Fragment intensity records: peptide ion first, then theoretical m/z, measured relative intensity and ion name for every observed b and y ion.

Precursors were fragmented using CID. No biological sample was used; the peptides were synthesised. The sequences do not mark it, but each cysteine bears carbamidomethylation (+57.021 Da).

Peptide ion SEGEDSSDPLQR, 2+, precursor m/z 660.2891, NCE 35
> '513.3143': 100 y4
> '917.4323': 56 y8
> '807.2639': 55 b8
> '802.4053': 45 y7
> '715.3734': 38 y6
> '628.3413': 36 y5
> '552.2518': 35 y10++
> '1103.4963': 34 y10
> '518.1729': 19 b5
> '1145.4594': 12 b11
> '403.1460': 11 b4
> '217.0819': 9 b2
> '605.2050': 9 b6
> '303.1775': 7 y2
> '1017.4007': 7 b10
> '1046.4749': 6 y9
> '692.2369': 6 b7
> '274.1034': 5 b3
> '616.7731': 3 y11++
> '416.2616': 3 y3
> '459.2198': 1 y8++
> '523.7411': 1 y9++
> '358.1903': 1 y6++
> '904.3167': 1 b9

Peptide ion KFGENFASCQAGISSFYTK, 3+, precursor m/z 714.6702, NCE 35
> '902.4618': 100 y8
> '732.3563': 88 y6
> '620.7744': 73 b11++
> '705.8271': 58 b13++
> '947.9250': 48 b17++
> '645.3243': 30 y5
> '973.4989': 29 y9
> '649.2852': 21 b12++
> '845.4404': 20 y7
> '749.3432': 19 b14++
> '585.2559': 19 b10++
> '794.3832': 15 b7
> '558.2922': 14 y4
> '576.2776': 12 b5
> '998.4489': 11 b18++
> '881.4152': 10 b8
> '674.8137': 9 y12++
> '411.2238': 9 y3
> '631.2977': 8 y11++
> '792.8592': 8 b15++
> '783.8665': 8 y14++
> '1041.4458': 8 b9
> '866.3934': 8 b16++
> '1101.5575': 7 y10
> '723.3461': 6 b6
> '248.1605': 5 y2
> '1169.5044': 5 b10
> '487.2531': 4 y9++
> '905.4092': 4 y16++
> '933.9200': 4 y17++
> '462.2347': 4 b4
> '551.2824': 4 y10++
> '423.2238': 2 y7++
> '451.7346': 2 y8++
> '1297.5630': 2 b12
> '441.2112': 2 b8++
> '333.1921': 1 b3
> '1240.5415': 1 b11
> '397.6952': 1 b7++
> '1261.5881': 1 y11
> '1348.6201': 1 y12
> '288.6425': 1 b5++
> '840.8879': 1 y15++
> '276.1707': 1 b2
> '362.1767': 1 b6++
> '366.6818': 1 y6++
> '323.1658': 1 y5++
> '1410.6471': 1 b13
> '1731.7795': 1 b16
> '231.6210': 1 b4++
> '206.1155': 1 y3++
> '1419.6573': 1 y13

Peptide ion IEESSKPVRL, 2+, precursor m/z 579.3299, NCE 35
> '522.7878': 100 y9++
> '484.3242': 88 y4
> '458.2665': 56 y8++
> '513.7825': 48 b9++
> '915.5258': 32 y8
> '786.4832': 31 y7
> '459.2086': 20 b4
> '243.1339': 20 b2
> '699.4512': 20 y6
> '612.4191': 16 y5
> '393.7452': 13 y7++
> '372.1765': 7 b3
> '674.3356': 5 b6
> '288.2030': 4 y2
> '1044.5684': 3 y9
> '546.2406': 3 b5
> '870.4567': 2 b8
> '387.2714': 2 y3
> '350.2292': 1 y6++
> '306.7132': 1 y5++
> '1026.5579': 1 b9
> '771.3883': 1 b7
> '337.6714': 1 b6++
> '386.1978': 1 b7++

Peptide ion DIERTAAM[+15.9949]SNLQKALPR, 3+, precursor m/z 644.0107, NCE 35
> '622.8427': 100 y11++
> '584.3879': 13 y5
> '456.2929': 12 y4
> '712.4464': 8 y6
> '757.3839': 4 b7
> '609.7928': 4 b11++
> '385.2558': 3 y3
> '773.3881': 3 b14++
> '272.1717': 3 y2
> '513.8063': 2 y9++
> '514.2620': 2 b4
> '904.4193': 2 b8
> '825.5305': 2 y7
> '587.3240': 2 y10++
> '1105.4943': 2 b10
> '829.9302': 2 b15++
> '686.3468': 2 b6
> '615.3097': 1 b5
> '413.2689': 1 y7++
> '452.7133': 1 b8++
> '851.4568': 1 y15++
> '1218.5784': 1 b11
> '1346.6368': 1 b12
> '470.2903': 1 y8++
> '1026.6055': 1 y9
> '553.2507': 1 b10++
> '708.8850': 1 y13++
> '991.4513': 1 b9
> '658.3612': 1 y12++
> '878.4565': 1 b16++
> '292.6976': 1 y5++
> '786.9355': 1 y14++
> '939.5734': 1 y8
> '737.8696': 1 b13++
> '496.2293': 1 b9++
> '673.8221': 1 b12++
> '356.7269': 1 y6++
> '379.1956': 1 b7++
> '229.1183': 1 b2
> '343.6770': 1 b6++
> '358.1609': 1 b3
> '308.1585': 1 b5++
> '1173.6409': 1 y10
> '1315.7151': 1 y12
> '193.1315': 1 y3++
> '1244.6780': 1 y11
> '1416.7628': 1 y13